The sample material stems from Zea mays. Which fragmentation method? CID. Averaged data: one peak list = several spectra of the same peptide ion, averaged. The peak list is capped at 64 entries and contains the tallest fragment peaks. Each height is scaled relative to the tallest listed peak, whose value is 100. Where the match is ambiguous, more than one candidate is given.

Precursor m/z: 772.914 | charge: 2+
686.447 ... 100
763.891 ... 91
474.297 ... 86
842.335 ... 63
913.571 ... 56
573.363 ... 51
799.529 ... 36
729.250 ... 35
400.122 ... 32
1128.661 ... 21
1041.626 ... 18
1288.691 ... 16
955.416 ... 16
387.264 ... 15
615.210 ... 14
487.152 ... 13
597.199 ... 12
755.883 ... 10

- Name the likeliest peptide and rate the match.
  QQC[Carbamidomethyl]SQNILVSLVR
Match confidence: 99%

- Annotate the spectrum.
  {"y3": 387.26, "b3-NH3": 400.12, "y4": 474.30, "b4-NH3": 487.15, "y5": 573.36, "b5-NH3": 615.21, "y6": 686.45, "b6-NH3": 729.25, "precursor-H2O++": 763.89, "y7": 799.53, "b7-NH3": 842.34, "y8": 913.57, "b8-NH3": 955.42, "y9": 1041.63, "y10": 1128.66, "y11": 1288.69}

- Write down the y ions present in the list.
  y3, y4, y5, y6, y7, y8, y9, y10 and y11.

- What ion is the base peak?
  That's y6 at m/z 686.447, in other words the last 6 residues (LVSLVR), charge 1+.